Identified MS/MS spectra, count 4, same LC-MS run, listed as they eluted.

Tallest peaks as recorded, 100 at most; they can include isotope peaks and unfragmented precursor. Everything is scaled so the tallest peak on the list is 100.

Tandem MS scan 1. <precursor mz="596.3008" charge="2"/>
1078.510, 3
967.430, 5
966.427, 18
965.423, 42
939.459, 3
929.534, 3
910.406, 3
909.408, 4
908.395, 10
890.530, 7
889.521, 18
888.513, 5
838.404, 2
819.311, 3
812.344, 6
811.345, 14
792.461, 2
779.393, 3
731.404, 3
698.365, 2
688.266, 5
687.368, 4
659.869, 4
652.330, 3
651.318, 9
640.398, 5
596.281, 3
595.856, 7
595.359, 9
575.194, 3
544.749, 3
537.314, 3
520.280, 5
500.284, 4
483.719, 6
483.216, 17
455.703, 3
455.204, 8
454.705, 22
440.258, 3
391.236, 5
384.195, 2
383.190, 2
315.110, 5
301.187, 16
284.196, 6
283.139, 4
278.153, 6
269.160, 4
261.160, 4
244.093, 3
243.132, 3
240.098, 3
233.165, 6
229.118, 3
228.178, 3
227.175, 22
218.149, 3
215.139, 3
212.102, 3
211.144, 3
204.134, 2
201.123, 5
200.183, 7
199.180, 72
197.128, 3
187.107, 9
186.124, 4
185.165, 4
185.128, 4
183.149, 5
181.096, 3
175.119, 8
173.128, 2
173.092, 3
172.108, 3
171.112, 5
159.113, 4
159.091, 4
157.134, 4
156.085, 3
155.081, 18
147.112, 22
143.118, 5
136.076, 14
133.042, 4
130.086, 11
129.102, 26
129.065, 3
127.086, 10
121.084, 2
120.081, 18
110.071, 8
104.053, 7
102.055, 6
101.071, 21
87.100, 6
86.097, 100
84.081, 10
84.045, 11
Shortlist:
1. LLGPC(cam)MELMK (near certain)
PTMs: carbamidomethylation on C5; Monoisotopic mass: 1190.5862 Da
Peaks accounted for: [(147.112, "y1+"), (278.153, "y2+"), (391.236, "y3+"), (520.280, "y4+"), (651.318, "y5+"), (811.345, "y6+"), (908.395, "y7+"), (454.705, "y7++"), (965.423, "y8+"), (483.216, "y8++"), (1078.510, "y9+"), (227.175, "b2+"), (284.196, "b3+"), (129.102, "y1-H2O+"), (130.086, "y1-NH3+"), (199.180, "a2+"), (127.086, "internal GP-CO"), (143.118, "internal LG-CO"), (155.081, "internal GP"), (171.112, "internal LG"), (215.139, "internal EL-CO"), (243.132, "internal EL"), (315.110, "internal GPC(cam)"), (84.045, "immonium E-H2O"), (84.081, "immonium K-NH3"), (86.097, "immonium L/I"), (102.055, "immonium E"), (104.053, "immonium M"), (133.042, "immonium C(cam)"), (87.100, "immonium L/I isotope"), (156.085, "internal GP isotope"), (200.183, "a2+ isotope"), (228.178, "b2+ isotope"), (455.204, "y7++ isotope"), (455.703, "y7++ 2nd isotope"), (483.719, "y8++ isotope"), (812.344, "y6+ isotope"), (966.427, "y8+ isotope"), (967.430, "y8+ 2nd isotope")]

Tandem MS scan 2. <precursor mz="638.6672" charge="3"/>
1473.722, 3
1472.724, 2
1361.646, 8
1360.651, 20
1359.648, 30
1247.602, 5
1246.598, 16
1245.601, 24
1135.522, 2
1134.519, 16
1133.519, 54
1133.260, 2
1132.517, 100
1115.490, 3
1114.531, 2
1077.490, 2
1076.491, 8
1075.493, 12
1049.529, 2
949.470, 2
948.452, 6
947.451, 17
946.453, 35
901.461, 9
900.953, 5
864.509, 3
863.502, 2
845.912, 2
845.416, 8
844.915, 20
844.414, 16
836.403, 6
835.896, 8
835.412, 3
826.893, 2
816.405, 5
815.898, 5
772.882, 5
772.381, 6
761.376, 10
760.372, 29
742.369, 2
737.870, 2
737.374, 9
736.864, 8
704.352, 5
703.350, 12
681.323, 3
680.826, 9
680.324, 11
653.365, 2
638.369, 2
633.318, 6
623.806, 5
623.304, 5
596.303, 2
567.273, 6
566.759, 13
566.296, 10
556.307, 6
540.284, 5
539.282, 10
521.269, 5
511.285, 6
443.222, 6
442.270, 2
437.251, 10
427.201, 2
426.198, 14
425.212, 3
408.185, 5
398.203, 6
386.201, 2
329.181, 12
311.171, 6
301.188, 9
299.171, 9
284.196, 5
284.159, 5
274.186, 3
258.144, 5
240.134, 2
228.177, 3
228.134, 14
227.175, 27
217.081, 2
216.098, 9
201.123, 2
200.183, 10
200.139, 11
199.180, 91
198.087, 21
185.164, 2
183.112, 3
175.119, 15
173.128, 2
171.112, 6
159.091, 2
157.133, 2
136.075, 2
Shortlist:
1. ILGSALNIGEWGHEYVR (near certain)
PTMs: none; Monoisotopic mass: 1912.9795 Da; Organism: Nasonia vitripennis
Peaks accounted for: [(175.119, "y1+"), (274.186, "y2+"), (437.251, "y3+"), (566.296, "y4+"), (703.350, "y5+"), (760.372, "y6+"), (946.453, "y7+"), (1075.493, "y8+"), (1132.517, "y9+"), (566.759, "y9++"), (1245.601, "y10+"), (623.304, "y10++"), (1359.648, "y11+"), (680.324, "y11++"), (1472.724, "y12+"), (736.864, "y12++"), (772.381, "y13++"), (815.898, "y14++"), (844.414, "y15++"), (900.953, "y16++"), (227.175, "b2+"), (284.196, "b3+"), (442.270, "b5+"), (742.369, "y6-H2O+"), (1115.490, "y9-NH3+"), (835.412, "y15-H2O++"), (835.896, "y15-NH3++"), (199.180, "a2+"), (171.112, "internal LG"), (198.087, "internal GSA-H2O"), (200.139, "internal LN-CO"), (216.098, "internal GSA"), (228.134, "internal LN"), (240.134, "internal LGS-H2O"), (258.144, "internal LGS"), (299.171, "internal ALN"), (329.181, "internal LGSA"), (386.201, "internal SALN"), (136.075, "immonium Y"), (159.091, "immonium W"), (200.183, "a2+ isotope"), (228.177, "b2+ isotope"), (623.806, "y10++ isotope"), (680.826, "y11++ isotope"), (681.323, "y11++ 2nd isotope"), (704.352, "y5+ isotope"), (761.376, "y6+ isotope"), (772.882, "y13++ isotope"), (816.405, "y14++ isotope"), (836.403, "y15-NH3++ isotope"), (844.915, "y15++ isotope"), (845.416, "y15++ 2nd isotope"), (845.912, "y15++ 3rd isotope"), (901.461, "y16++ isotope"), (947.451, "y7+ isotope"), (948.452, "y7+ 2nd isotope"), (1076.491, "y8+ isotope"), (1077.490, "y8+ 2nd isotope"), (1133.519, "y9+ isotope"), (1134.519, "y9+ 2nd isotope"), (1135.522, "y9+ 3rd isotope"), (1246.598, "y10+ isotope"), (1247.602, "y10+ 2nd isotope"), (1360.651, "y11+ isotope"), (1361.646, "y11+ 2nd isotope"), (1473.722, "y12+ isotope")]

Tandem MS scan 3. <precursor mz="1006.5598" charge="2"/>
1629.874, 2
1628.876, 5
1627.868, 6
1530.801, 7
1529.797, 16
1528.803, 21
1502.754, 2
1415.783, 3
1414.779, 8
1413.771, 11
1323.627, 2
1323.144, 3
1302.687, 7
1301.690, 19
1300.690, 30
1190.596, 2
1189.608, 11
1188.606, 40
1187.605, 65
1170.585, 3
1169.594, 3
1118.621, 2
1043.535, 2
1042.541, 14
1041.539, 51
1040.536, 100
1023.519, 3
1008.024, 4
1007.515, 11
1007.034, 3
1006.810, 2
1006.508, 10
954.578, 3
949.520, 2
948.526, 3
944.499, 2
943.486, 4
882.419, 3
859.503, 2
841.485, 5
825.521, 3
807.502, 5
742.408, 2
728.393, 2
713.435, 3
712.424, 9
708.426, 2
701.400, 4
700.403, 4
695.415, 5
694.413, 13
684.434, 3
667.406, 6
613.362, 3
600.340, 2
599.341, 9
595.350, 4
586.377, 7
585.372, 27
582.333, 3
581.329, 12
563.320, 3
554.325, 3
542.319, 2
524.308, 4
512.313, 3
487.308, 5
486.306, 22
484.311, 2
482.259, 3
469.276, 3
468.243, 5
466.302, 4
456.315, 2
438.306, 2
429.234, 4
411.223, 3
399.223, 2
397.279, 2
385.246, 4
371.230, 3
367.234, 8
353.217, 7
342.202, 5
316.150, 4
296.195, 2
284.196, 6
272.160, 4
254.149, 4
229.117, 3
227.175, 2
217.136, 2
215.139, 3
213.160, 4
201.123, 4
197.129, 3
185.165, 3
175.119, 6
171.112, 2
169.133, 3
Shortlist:
1. LGLTVDLLFPNEDVPLTR (near certain)
PTMs: none; Monoisotopic mass: 2011.0990 Da
Peaks accounted for: [(175.119, "y1+"), (486.306, "y4+"), (585.372, "y5+"), (700.403, "y6+"), (943.486, "y8+"), (1040.536, "y9+"), (1187.605, "y10+"), (1300.690, "y11+"), (1413.771, "y12+"), (1528.803, "y13+"), (1627.868, "y14+"), (171.112, "b2+"), (284.196, "b3+"), (385.246, "b4+"), (484.311, "b5+"), (599.341, "b6+"), (712.424, "b7+"), (469.276, "y4-NH3+"), (1023.519, "y9-NH3+"), (1169.594, "y10-H2O+"), (1170.585, "y10-NH3+"), (367.234, "b4-H2O+"), (466.302, "b5-H2O+"), (581.329, "b6-H2O+"), (694.413, "b7-H2O+"), (807.502, "b8-H2O+"), (456.315, "a5+"), (684.434, "a7+"), (169.133, "internal VP-CO"), (197.129, "internal VP"), (201.123, "internal TV"), (215.139, "internal LT"), (227.175, "internal LL"), (229.117, "internal DL"), (254.149, "internal GLT-H2O"), (272.160, "internal GLT"), (316.150, "internal TVD"), (342.202, "internal DLL"), (371.230, "internal GLTV"), (429.234, "internal LTVD"), (487.308, "y4+ isotope"), (582.333, "b6-H2O+ isotope"), (586.377, "y5+ isotope"), (600.340, "b6+ isotope"), (695.415, "b7-H2O+ isotope"), (1041.539, "y9+ isotope"), (1042.541, "y9+ 2nd isotope"), (1188.606, "y10+ isotope"), (1189.608, "y10+ 2nd isotope"), (1301.690, "y11+ isotope"), (1302.687, "y11+ 2nd isotope"), (1414.779, "y12+ isotope"), (1415.783, "y12+ 2nd isotope"), (1529.797, "y13+ isotope"), (1530.801, "y13+ 2nd isotope"), (1628.876, "y14+ isotope"), (1629.874, "y14+ 2nd isotope")]

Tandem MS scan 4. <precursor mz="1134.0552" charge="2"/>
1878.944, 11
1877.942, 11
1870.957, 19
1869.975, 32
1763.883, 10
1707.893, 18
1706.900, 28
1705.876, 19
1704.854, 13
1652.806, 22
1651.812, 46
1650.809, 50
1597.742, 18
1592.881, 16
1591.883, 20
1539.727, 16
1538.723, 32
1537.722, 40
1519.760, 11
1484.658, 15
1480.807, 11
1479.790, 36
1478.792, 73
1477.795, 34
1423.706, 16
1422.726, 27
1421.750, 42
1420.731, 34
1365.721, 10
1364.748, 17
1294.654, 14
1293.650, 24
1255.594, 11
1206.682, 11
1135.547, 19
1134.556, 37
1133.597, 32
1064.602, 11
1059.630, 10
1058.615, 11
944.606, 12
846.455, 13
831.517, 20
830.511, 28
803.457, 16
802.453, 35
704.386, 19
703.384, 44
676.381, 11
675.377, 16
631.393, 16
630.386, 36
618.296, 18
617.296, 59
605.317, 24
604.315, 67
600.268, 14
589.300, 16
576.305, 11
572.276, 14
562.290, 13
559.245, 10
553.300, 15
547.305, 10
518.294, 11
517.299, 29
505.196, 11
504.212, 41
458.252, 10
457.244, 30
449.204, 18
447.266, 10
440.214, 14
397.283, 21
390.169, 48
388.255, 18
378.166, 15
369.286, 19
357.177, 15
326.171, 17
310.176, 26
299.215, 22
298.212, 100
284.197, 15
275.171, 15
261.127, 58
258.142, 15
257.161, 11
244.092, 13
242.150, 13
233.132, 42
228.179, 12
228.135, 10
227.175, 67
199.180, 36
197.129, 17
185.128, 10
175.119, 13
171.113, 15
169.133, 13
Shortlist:
1. M(ox)LENILDENDYVVVFFYK (near certain)
PTMs: oxidation on M1; Monoisotopic mass: 2266.0868 Da; Organism: Nasonia vitripennis
Peaks accounted for: [(310.176, "y2+"), (457.244, "y3+"), (604.315, "y4+"), (703.384, "y5+"), (802.453, "y6+"), (1293.650, "y10+"), (1537.722, "y12+"), (1650.809, "y13+"), (1763.883, "y14+"), (1877.942, "y15+"), (261.127, "b2+"), (390.169, "b3+"), (504.212, "b4+"), (617.296, "b5+"), (440.214, "y3-NH3+"), (197.129, "b2-CH4SO+"), (326.171, "b3-CH4SO+"), (553.300, "b5-CH4SO+"), (600.268, "b5-NH3+"), (233.132, "a2+"), (589.300, "a5+"), (357.177, "internal LEN"), (378.166, "internal DYV"), (605.317, "y4+ isotope"), (618.296, "b5+ isotope"), (704.386, "y5+ isotope"), (803.457, "y6+ isotope"), (1294.654, "y10+ isotope"), (1538.723, "y12+ isotope"), (1539.727, "y12+ 2nd isotope"), (1651.812, "y13+ isotope"), (1652.806, "y13+ 2nd isotope"), (1878.944, "y15+ isotope")]
Probable second peptide in the scan: IIAVYDLGGGTFDISILEIQK [z=2] - b2+ 227.175, y2+ 275.171, b3+ 298.212, y3+ 388.255, b4+ 397.283, y4+ 517.299, y5+ 630.386, y9+ 1058.615, y14+ 1477.795

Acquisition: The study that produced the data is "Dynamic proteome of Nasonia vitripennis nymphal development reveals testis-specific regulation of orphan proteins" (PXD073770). The sample comes from Nasonia vitripennis. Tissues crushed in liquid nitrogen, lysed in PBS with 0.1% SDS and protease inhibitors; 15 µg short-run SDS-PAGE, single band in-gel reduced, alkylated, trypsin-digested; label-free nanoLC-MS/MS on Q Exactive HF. Digestion: trypsin. For these measurements the instrument was Q Exactive HF.